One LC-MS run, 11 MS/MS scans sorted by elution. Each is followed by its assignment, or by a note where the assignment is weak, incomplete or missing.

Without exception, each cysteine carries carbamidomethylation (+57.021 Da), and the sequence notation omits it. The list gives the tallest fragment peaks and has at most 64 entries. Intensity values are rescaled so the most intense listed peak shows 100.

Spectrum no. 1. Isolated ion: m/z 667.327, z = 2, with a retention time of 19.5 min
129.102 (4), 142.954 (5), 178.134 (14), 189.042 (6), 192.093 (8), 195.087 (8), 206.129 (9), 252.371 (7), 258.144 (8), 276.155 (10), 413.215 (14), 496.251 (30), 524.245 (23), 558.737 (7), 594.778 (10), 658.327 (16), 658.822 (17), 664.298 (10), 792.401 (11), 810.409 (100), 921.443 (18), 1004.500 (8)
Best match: LSEGHPTAQHEK
Estimated confidence: 85%
Alternative assignments: none of these (confidence 15%)
Modified residues: none; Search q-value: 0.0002; Protein's organism: Homo sapiens; Neutral mass: 1332.639 Da; Termini: one end was not made by the enzyme
Assignments: y1-H2O 129.10, internal GH 195.09, y2-H2O 258.14, y2 276.16, y3 413.22, a5 496.25, b5 524.25, p-H2O++ 658.33, p-NH3++ 658.82, y7-H2O 792.40, y7 810.41, b9 921.44, y9 1004.50

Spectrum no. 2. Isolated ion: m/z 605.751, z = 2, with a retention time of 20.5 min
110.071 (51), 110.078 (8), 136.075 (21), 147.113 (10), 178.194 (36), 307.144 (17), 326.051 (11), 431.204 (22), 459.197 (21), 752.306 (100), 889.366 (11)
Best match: SAYHPSCTCK
Estimated confidence: 90%
Modified residues: only the fixed ones; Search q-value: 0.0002; Protein's organism: Homo sapiens; Neutral mass: 1209.487 Da; Termini: one end was not made by the enzyme
Assignments: immonium H 110.07, immonium Y 136.08, y1 147.11, y2 307.14, a4 431.20, b4 459.20, y6 752.31, y7 889.37

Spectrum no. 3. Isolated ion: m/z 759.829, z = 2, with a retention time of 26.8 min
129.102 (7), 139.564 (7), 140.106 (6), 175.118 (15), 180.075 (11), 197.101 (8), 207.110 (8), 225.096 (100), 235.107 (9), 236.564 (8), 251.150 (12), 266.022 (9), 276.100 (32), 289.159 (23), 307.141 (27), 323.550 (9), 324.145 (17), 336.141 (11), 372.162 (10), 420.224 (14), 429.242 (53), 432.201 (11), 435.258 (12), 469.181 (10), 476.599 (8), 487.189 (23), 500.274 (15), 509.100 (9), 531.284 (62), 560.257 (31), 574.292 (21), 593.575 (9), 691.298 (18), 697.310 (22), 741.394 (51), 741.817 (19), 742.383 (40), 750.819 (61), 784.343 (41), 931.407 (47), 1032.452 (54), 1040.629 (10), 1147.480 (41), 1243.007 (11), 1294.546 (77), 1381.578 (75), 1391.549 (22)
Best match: HSFDTFSHQRPC
Estimated confidence: 99%
Modified residues: only the fixed ones; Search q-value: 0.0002; Protein's organism: Homo sapiens; Neutral mass: 1517.643 Da; Termini: one end was not made by the enzyme
Assignments: a2 197.10, internal SF-CO 207.11, b2 225.10, internal SF 235.11, y2 276.10, b3 372.16, y3 432.20, b4-H2O 469.18, b4 487.19, y4 560.26, y11++ 691.30, y5 697.31, p-H2O++ 750.82, y6 784.34, y7 931.41, y8 1032.45, y9 1147.48, y10 1294.55, y11 1381.58

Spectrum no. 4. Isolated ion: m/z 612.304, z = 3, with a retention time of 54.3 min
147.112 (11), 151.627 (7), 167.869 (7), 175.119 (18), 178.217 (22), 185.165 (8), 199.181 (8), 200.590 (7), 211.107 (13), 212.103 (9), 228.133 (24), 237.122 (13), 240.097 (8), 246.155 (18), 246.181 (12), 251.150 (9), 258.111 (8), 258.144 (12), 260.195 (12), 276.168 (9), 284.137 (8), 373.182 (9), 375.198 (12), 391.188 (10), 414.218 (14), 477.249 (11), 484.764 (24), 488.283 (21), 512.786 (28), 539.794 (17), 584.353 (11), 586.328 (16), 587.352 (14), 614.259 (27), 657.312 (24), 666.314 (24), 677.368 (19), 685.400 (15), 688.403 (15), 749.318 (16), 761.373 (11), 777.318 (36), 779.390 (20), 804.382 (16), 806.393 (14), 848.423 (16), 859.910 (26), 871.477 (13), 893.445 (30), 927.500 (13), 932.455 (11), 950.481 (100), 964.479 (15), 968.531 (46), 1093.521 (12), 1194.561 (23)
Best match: VQYIHTEASESLCGLK
Estimated confidence: 99%
Modified residues: only the fixed ones; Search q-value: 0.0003; Protein's organism: Homo sapiens; Neutral mass: 1833.890 Da; Termini: one end was not made by the enzyme
Assignments: y1 147.11, b2-NH3 211.11, b2 228.13, y2 260.20, b3-H2O 373.18, y4 477.25, y12-H2O++ 657.31, y12++ 666.31, y6 677.37, y14++ 804.38, y7 806.39, y15-NH3++ 859.91, y8 893.45, y9 964.48, y10 1093.52, y11 1194.56

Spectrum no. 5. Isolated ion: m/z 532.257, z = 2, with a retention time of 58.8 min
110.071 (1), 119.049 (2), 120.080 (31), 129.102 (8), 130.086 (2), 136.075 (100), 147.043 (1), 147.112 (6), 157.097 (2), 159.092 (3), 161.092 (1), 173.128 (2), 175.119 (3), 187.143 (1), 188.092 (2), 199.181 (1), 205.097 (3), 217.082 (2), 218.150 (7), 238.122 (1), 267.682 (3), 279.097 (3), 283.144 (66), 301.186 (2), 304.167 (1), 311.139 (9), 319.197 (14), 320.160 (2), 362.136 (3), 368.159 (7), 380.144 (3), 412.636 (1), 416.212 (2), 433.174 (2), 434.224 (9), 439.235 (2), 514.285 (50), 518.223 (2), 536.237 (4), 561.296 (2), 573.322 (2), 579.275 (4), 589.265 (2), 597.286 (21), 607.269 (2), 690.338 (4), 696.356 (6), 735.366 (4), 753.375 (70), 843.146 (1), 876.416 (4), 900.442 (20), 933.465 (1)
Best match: YFGVYDTAK
Estimated confidence: 99%
Modified residues: none; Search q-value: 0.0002; Neutral mass: 1062.499 Da; Termini: one end was not made by the enzyme
Assignments: immonium F 120.08, y1-H2O 129.10, y1-NH3 130.09, immonium Y 136.08, y1 147.11, internal GV 157.10, internal FG 205.10, internal DT 217.08, y2 218.15, internal YD 279.10, a2 283.14, y3-H2O 301.19, internal FGV 304.17, b2 311.14, y3 319.20, internal GVY 320.16, internal YDT-H2O 362.14, b3 368.16, internal YDT 380.14, y4-H2O 416.21, y4 434.22, y5-H2O 579.28, y5 597.29, y6 696.36, y7-H2O 735.37, y7 753.38, y8 900.44

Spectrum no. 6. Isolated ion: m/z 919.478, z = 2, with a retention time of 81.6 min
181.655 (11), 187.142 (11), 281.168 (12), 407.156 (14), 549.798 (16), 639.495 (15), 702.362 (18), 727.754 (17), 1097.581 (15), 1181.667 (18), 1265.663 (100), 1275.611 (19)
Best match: GDTLSVPAPAVQPEESLK
Estimated confidence: 60%
Alternative assignments: none of these (confidence 40%)
Neutral mass: 1836.941 Da
Assignments: y6 702.36, y10 1097.58, y12 1265.66

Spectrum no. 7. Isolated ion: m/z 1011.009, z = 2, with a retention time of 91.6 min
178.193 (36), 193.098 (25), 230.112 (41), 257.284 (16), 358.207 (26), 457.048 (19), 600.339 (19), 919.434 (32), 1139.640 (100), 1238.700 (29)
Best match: ITLHVFWELNYDFLPN
Estimated confidence: 60%
Alternative assignments: none of these (confidence 40%)
Neutral mass: 2020.003 Da
Assignments: y2 230.11, b9 1139.64

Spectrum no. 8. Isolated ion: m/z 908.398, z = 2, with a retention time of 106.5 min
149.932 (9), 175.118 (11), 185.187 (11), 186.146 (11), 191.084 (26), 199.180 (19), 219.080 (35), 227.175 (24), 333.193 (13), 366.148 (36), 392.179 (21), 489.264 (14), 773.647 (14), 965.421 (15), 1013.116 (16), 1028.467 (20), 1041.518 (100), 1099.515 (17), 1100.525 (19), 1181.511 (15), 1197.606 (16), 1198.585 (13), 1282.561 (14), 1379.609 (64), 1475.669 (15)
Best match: SMFAPTDTSDMEAVWK
Estimated confidence: 90%
Modified residues: none; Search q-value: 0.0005; Protein's organism: Homo sapiens; Neutral mass: 1814.781 Da; Termini: one end was not made by the enzyme
Assignments: a2 191.08, b2 219.08, y2 333.19, b3 366.15, y10 1181.51, y11 1282.56, y12 1379.61

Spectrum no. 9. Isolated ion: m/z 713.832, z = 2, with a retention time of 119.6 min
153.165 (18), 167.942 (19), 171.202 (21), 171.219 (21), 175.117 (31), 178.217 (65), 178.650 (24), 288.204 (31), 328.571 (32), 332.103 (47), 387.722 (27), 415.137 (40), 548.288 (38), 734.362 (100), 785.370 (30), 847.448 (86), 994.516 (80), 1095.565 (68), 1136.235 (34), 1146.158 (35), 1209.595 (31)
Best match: CGNTFLWMELR
Estimated confidence: 99%
Modified residues: only the fixed ones; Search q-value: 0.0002; Protein's organism: Homo sapiens; Neutral mass: 1425.649 Da; Termini: one end was not made by the enzyme
Assignments: y1 175.12, y2 288.20, b3 332.10, b4-H2O 415.14, y4 548.29, y5 734.36, y6 847.45, y7 994.52, y8 1095.57, y9 1209.60

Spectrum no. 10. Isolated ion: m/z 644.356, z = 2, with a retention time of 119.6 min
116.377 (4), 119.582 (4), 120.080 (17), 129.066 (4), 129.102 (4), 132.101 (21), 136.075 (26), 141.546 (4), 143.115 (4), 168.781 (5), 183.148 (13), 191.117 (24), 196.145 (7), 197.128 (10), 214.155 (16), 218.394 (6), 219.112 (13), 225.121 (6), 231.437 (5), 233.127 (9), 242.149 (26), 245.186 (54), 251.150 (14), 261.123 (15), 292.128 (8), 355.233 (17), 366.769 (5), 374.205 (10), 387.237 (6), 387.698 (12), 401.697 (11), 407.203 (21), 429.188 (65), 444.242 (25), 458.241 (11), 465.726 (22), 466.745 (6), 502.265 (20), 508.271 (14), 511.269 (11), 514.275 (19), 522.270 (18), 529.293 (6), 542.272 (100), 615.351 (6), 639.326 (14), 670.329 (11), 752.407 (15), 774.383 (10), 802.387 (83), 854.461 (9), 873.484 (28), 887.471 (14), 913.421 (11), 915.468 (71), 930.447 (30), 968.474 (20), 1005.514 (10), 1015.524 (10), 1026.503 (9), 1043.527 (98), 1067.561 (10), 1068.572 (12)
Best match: YQHLPYIQIL
Estimated confidence: 99%
Modified residues: none; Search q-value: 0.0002; Protein's organism: Homo sapiens; Neutral mass: 1286.697 Da; Termini: one end was not made by the enzyme
Assignments: y1 132.10, immonium Y 136.08, internal IQ-CO 214.16, internal PY-CO 233.13, internal IQ 242.15, y2 245.19, internal HL 251.15, internal PY 261.12, b2 292.13, y3-H2O 355.23, internal LPY 374.21, b6++ 401.70, b3 429.19, b7++ 458.24, internal PYIQ 502.27, internal HLPY 511.27, a4 514.28, b8++ 522.27, b4 542.27, internal PYIQI 615.35, b5 639.33, b6 802.39, a7 887.47, b7 915.47, b8-NH3 1026.50, b8 1043.53

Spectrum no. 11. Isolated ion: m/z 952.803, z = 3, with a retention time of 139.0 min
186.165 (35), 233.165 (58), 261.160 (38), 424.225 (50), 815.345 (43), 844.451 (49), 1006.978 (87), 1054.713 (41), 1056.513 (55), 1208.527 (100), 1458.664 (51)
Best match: LFENQLVGPESIAHIGD(-18.01)VMFTGTADGR
Estimated confidence: 10%
Alternative assignments: LFENQLVGPESIAHIGDVMFTGTAD(-18.01)GR (confidence 10%); LFENQLVGPESIAHIGDVMFT(-18.01)GTADGR (confidence 10%); LFENQLVGPESIAHIGDVMFTGT(-18.01)ADGR (confidence 10%); none of these (confidence 60%)
Positional isomers that this scan does not fully resolve.
Neutral mass: 2855.387 Da
Assignments under the best match: a2 233.17, b2 261.16, b7 844.45, y20++ 1006.98, y21++ 1056.51, y12 1208.53, y14 1458.66

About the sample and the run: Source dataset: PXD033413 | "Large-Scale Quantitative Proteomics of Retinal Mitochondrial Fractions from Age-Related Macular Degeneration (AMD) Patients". Species sampled: Homo sapiens. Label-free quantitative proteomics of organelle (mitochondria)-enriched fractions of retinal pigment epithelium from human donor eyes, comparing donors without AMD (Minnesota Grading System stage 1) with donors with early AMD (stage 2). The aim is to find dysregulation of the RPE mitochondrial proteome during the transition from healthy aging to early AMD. The sample: material: retinal pigment epithelium, organelle-enriched fraction; clinical group: no AMD (Minnesota Grading System stage 1). The protein sample was treated with trypsin for digestion. For these measurements the instrument was Orbitrap Fusion Lumos.